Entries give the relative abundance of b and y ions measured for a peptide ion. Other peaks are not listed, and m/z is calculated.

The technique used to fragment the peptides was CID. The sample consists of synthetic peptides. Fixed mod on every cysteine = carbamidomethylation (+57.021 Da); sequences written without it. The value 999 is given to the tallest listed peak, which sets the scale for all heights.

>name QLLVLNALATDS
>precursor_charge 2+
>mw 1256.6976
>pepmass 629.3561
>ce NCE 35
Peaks
221.077/250 y2
242.150/83 b2
322.124/416 y3
355.234/250 b3
393.162/666 y4
454.302/416 b4
506.246/500 y5
567.386/916 b5
577.283/833 y6
681.429/333 b6
691.326/583 y7
752.466/500 b7
804.410/583 y8
865.551/999 b8
903.478/166 y9
936.588/999 b9
1016.562/166 y10
1037.635/666 b10
$$$$

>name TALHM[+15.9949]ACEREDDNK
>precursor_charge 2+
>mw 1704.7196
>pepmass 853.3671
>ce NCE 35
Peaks
261.156/319 y2
376.183/255 y3
423.235/276 b4
453.202/42 y7 2+
491.210/106 y4
568.735/21 y9 2+
570.270/106 b5
620.252/85 y5
641.308/128 b6
642.253/106 y10 2+
665.779/64 b11 2+
710.783/595 y11 2+
723.293/531 b12 2+
767.325/446 y12 2+
776.353/255 y6
780.314/468 b13 2+
801.338/64 b7
802.843/64 y13 2+
905.396/85 y7
930.381/170 b8
1065.427/128 y8
1086.482/85 b9
1136.464/468 y9
1215.525/106 b10
1283.499/276 y10
1330.551/383 b11
1420.558/21 y11
1445.578/999 b12
$$$$

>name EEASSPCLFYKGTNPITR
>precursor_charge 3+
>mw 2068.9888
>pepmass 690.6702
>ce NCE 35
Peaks
443.759/40 y8 2+
486.303/60 y4
525.291/60 y9 2+
598.825/130 y10 2+
600.346/40 y5
601.246/10 b6
655.367/40 y11 2+
735.832/30 b13 2+
758.416/30 y7
783.909/999 y13 2+
827.424/400 y14 2+
870.941/200 y15 2+
897.922/20 b16 2+
906.459/170 y16 2+
$$$$

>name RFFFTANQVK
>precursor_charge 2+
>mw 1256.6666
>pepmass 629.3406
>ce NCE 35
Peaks
246.181/230 y2
280.164/10 y5 2+
304.177/70 b2
330.687/20 y6 2+
350.184/20 b5 2+
374.240/60 y3
385.703/90 b6 2+
404.222/20 y7 2+
442.724/330 b7 2+
451.245/230 b3
488.283/180 y4
506.754/749 b8 2+
551.290/100 y9 2+
556.288/210 b9 2+
559.320/100 y5
598.314/699 b4
660.367/120 y6
699.361/509 b5
770.398/699 b6
807.436/120 y7
884.441/460 b7
954.504/90 y8
1012.500/999 b8
1101.573/180 y9
1111.568/849 b9
$$$$

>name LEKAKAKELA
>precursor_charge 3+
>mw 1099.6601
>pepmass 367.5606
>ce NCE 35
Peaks
203.139/20 y2
221.637/10 b4 2+
243.134/90 b2
266.160/30 y5 2+
285.684/50 b5 2+
321.203/30 b6 2+
330.208/20 y6 2+
332.182/40 y3
371.229/10 b3
385.250/110 b7 2+
429.774/400 y8 2+
442.266/110 b4
449.771/110 b8 2+
460.277/40 y4
494.295/999 y9 2+
506.314/400 b9 2+
531.314/80 y5
570.361/30 b5
641.398/20 b6
730.446/30 y7
769.493/30 b7
$$$$